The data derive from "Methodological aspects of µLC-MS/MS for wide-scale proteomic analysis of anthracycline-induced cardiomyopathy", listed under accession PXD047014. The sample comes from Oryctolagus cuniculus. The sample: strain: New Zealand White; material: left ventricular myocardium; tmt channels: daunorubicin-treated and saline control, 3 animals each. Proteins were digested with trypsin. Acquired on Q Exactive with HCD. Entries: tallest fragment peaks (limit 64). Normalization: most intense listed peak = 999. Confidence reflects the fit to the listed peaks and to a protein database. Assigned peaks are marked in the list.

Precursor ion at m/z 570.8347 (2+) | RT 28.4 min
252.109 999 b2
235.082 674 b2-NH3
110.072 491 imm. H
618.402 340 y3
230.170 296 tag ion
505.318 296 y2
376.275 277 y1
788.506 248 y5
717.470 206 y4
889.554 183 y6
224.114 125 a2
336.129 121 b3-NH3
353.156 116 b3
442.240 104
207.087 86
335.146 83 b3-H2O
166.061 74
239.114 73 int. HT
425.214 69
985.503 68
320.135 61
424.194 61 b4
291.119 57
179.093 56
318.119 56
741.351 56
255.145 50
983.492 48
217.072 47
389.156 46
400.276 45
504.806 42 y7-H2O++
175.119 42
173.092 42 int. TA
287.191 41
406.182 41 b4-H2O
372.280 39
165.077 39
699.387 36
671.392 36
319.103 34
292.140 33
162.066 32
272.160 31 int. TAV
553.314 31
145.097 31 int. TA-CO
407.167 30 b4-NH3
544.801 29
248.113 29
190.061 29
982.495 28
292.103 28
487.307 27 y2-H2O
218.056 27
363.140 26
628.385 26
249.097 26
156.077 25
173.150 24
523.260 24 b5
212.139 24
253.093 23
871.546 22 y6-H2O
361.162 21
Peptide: NHTAVLEK[+229.1629]
Match confidence: 0.99
Monoisotopic mass: 1139.6502 Da
Precursor error: +4.1 ppm
Matched intensity: 75%
Bonds covered: 6 of 7
Observed mass: 1139.655 Da
Order taken from the database: N1-H2